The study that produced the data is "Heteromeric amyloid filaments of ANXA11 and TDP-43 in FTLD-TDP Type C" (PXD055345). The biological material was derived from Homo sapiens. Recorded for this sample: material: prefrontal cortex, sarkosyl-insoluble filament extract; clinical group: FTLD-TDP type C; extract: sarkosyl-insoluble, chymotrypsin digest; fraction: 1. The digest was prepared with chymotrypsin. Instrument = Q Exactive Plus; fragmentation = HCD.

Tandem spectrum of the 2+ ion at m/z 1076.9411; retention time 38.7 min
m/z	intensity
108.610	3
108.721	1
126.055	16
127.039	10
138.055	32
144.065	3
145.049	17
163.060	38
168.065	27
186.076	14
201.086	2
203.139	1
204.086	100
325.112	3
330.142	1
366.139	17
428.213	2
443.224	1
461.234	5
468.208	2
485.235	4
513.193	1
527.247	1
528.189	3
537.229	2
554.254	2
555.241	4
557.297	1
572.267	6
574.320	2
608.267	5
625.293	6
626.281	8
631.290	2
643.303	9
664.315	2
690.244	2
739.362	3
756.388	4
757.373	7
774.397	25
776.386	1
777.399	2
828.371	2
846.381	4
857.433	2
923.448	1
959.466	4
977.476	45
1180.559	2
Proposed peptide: AEIN[+1378.4757]GSAL
Confidence: 90%
Competing matches: none in contention
Mods: an N-glycan of composition HexNAc2Hex6 on N4; Calculated monoisotopic mass: 2151.8676 Da; Explained intensity: 71%; Bonds covered: 6 of 7; Protein: Choline transporter-like protein 1 (SLC44A1, Q8WWI5); Order not shown by the fragments: A1-E2
Annotated peaks:
203.139  y2 +AL
461.234  y5 +NGS
574.320  y6 +I
201.086  b2 +AE
428.213  b4 +IN
485.235  b5 +G
572.267  b6 +S
643.303  b7 +A
443.224  y5-H2O
557.297  y6-NH3
468.208  b5-NH3
554.254  b6-H2O
555.241  b6-NH3
625.293  b7-H2O
626.281  b7-NH3
138.055  ox HexNAc fragment
144.065  ox HexNAc fragment
168.065  ox HexNAc-2H2O
186.076  ox HexNAc-H2O
204.086  ox HexNAc
366.139  ox HexHexNAc
528.189  ox Hex2HexNAc
774.397  Y0
977.476  Y1
1180.559  Y2
330.142  int(NGSA)